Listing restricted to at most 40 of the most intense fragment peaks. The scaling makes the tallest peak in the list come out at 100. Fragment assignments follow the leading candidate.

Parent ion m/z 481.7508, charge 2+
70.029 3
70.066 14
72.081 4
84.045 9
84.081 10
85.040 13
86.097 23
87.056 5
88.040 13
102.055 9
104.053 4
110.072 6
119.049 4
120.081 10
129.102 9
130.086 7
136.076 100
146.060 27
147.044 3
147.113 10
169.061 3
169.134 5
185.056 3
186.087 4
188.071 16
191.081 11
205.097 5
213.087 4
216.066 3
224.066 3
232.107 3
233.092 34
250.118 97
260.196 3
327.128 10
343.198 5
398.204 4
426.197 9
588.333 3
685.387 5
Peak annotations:
147.11: y1 +K
260.20: y2 +I
588.33: y5 +DNV
685.39: y6 +P
343.20: y6++
129.10: y1-H2O
130.09: y1-NH3
87.06: a1
250.12: a2
213.09: int(PD)
327.13: int(PDN)
426.20: int(PDNV)
70.07: imm. P
72.08: imm. V
84.08: imm. K-NH3
86.10: imm. L/I
88.04: imm. D
136.08: imm. Y
Assignment: NYPDNVIK
Confidence: 98%
Not ruled out: nothing close
Chemical formula: C43H67N11O14; Monoisotopic mass: 961.4869 Da; Error: +0.2 ppm; Matched intensity: 64%; Cleavages seen: 4 of 7; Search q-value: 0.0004; Protein: Pyruvate carboxylase (pyc, A0A0B6AIT7); Position in protein: 626-633; Stretches of unproven order: N1-Y2, D4-V6

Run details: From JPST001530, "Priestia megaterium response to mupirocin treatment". The sample originates from Priestia megaterium NBRC 15308 = ATCC 14581. Conditions of this sample: strain: NBRC 15308 (ATCC 14581). The protein sample was treated with trypsin for digestion. Instrument = Q Exactive.